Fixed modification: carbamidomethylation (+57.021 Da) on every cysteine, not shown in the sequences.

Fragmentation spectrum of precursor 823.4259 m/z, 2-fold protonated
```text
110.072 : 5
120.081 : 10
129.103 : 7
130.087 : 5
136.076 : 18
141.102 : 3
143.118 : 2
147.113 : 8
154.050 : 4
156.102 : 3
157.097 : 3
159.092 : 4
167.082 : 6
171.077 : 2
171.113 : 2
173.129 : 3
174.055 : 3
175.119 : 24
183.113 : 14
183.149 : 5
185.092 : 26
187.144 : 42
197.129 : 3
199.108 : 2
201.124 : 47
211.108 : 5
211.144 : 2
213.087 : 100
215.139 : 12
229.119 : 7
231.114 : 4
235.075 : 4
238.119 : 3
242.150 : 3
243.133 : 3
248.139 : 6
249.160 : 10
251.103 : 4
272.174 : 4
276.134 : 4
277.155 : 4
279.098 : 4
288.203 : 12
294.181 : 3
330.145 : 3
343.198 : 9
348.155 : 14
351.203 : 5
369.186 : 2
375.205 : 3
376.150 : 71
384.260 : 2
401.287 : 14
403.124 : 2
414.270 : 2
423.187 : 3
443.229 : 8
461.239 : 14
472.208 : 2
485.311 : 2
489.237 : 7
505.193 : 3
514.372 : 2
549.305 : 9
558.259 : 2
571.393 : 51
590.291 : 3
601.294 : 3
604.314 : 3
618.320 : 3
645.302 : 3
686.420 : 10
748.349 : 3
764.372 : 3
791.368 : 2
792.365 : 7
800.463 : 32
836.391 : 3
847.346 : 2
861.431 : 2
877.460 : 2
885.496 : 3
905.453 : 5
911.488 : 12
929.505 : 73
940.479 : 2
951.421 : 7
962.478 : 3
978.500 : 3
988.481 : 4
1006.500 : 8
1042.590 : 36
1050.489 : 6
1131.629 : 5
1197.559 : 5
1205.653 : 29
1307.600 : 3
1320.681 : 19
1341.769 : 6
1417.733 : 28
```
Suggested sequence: EVPDYIENDGIILR [near certain, 99%]
Elemental formula: C73H116N18O25; Precursor mass error: +0.8 ppm; Intensity explained: 66%; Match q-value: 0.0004; Precursor neutral mass: 1644.837 Da; Residues the ladder does not order: E1-V2
Matched peaks:
internal PD 213.087
y8 929.505
internal PDY 376.150
y5 571.393
a2 201.124
y9 1042.590
y7 800.463
y10 1205.653
y12 1417.733
internal PD-28 185.092
y1 175.119
y11 1320.681
Imm-Y 136.076
y3 401.287
internal IE-28 215.139
y8-18 911.488
y2 288.203
internal YI-28 249.160
y6 686.420
b2 229.119
internal PDYI 489.237
b2-18 211.108
internal DY-28 251.103
internal DY 279.098
internal YI 277.155
b4-18 423.187
internal IE 243.133
internal VP 197.129
internal GI 171.113
y3-17 384.260
y4 514.372
internal GI-28 143.118

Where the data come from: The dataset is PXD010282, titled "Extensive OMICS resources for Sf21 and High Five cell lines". The study covers Spodoptera frugiperda and Trichoplusia ni. Sample conditions: strain: Sf21; material: cells; extract: tryptic peptides, high pH reversed-phase prefractionated; method: MaxQuant Andromeda peak list, HCD FTMS. The sample was digested using trypsin. Fragment m/z values are singly charged equivalents where a charge could be assigned, and as recorded otherwise.